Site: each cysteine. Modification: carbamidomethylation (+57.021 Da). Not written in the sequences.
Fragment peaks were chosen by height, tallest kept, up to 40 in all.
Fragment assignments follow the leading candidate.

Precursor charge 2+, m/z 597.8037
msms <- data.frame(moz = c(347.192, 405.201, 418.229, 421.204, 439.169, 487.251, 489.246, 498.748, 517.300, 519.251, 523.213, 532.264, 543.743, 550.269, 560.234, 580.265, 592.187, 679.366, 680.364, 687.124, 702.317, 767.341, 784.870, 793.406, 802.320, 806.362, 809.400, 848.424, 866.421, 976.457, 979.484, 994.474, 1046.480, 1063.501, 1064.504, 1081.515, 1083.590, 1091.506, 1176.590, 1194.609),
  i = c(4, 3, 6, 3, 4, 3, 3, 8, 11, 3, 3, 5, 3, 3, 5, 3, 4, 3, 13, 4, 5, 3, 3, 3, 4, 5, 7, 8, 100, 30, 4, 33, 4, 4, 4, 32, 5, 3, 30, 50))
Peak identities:
347.192: y3
418.229: y4
517.300: y5
680.364: y6
809.400: y7
405.201: y7(2+)
866.421: y8
994.474: y9
1081.515: y10
848.424: b8
976.457: y9-18
1063.501: y10-18
1064.504: y10-17
532.264: y10-18(2+)
Peptide: LSQGEYVAAEK
Conf.: high
Modified residues: none; Matched intensity: 60%; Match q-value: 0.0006; Protein: Long-chain-fatty-acid--CoA ligase (AM587_10008701, W2IPW8); Position in protein: 528-538; Residues the ladder does not order: A9-K11

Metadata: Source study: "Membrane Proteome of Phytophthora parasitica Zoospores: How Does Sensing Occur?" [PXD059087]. Species sampled: Phytophthora nicotianae. Sample conditions: material: zoospore cell body membrane fraction; time: zoospore stage; medium: V8 liquid medium, then 2% water agar for 7 days, zoospores released in water; extract: membrane-enriched (Mem-PER), SDS-PAGE gel band in-gel tryptic digest. For digestion, trypsin was used. Analysis was carried out on timsTOF Pro.